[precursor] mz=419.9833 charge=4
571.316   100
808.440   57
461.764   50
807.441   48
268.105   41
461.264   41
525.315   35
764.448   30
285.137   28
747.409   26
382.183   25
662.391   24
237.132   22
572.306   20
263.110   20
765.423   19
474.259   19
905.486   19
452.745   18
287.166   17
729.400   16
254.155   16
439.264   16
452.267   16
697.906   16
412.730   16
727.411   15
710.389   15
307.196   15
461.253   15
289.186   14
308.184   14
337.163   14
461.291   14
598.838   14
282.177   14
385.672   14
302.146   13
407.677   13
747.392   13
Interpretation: FHPVFKPPRPLEGR - 99%
Calculated monoisotopic mass: 1675.9311 Da
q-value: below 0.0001
Order taken from the database: L11-R14
Annotation: 285.137 = b(2), 382.183 = b(3), 412.730 = y(7)^2, 452.267 = y(8)-H2O^2, 452.745 = y(8)-NH3^2, 461.264 = y(8)^2, 474.259 = y(4), 525.315 = y(9)^2, 571.316 = y(5), 598.838 = y(10)^2, 710.389 = y(6)-NH3, 727.411 = y(6), 765.423 = y(13)^2, 807.441 = y(7)-NH3

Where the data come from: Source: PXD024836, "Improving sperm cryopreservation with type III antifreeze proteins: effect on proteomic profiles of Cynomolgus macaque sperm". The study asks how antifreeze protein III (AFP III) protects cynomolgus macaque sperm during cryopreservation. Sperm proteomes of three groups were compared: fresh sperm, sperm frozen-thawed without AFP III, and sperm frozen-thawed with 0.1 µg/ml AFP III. Sample details: organism: Macaca fascicularis; material: sperm. Enzymatic digestion was performed using trypsin. Instrument | timsTOF Pro.